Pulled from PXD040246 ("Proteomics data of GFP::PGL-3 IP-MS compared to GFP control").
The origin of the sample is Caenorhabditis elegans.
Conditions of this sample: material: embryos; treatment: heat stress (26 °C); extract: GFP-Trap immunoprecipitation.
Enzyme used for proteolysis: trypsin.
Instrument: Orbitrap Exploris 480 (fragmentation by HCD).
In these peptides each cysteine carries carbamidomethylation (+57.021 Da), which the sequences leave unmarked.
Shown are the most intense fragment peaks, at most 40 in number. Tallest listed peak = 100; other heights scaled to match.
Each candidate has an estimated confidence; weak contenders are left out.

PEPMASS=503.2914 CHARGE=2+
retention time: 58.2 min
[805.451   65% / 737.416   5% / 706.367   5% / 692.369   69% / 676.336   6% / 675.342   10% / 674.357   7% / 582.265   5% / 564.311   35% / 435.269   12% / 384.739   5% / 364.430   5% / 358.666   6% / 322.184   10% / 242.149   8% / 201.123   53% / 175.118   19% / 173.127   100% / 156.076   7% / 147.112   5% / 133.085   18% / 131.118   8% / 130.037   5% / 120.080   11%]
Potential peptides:
- SLLQELFR, firm, 99%
Mods: none
Elemental formula: C46H76N12O13
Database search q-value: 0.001
Observed mass: 1004.568 Da
Fragment ions: 120.080 [imm(F)] | 173.127 [a2] | 175.118 [y1] | 201.123 [b2] | 242.149 [internal LQ] | 322.184 [y2] | 435.269 [y3] | 564.311 [y4] | 674.357 [y5-18] | 675.342 [y5-17] | 692.369 [y5] | 805.451 [y6]